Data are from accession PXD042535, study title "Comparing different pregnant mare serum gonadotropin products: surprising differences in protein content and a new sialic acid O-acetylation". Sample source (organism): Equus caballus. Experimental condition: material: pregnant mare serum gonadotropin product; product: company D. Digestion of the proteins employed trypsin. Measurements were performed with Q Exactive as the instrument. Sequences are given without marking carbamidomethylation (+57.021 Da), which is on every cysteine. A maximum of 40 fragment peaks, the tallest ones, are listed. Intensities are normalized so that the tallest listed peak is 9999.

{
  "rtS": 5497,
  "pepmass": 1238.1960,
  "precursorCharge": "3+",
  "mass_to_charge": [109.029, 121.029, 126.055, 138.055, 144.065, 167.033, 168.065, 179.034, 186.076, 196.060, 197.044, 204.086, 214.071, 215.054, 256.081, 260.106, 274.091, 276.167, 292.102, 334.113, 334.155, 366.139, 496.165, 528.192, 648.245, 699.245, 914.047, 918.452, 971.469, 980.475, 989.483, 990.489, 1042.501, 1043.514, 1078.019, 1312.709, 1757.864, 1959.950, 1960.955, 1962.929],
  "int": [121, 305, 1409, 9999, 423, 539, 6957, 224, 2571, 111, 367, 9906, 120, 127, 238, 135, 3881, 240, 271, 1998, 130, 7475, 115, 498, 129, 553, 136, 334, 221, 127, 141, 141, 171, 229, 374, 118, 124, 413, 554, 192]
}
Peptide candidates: no reliable match
Observed mass: 3711.566 Da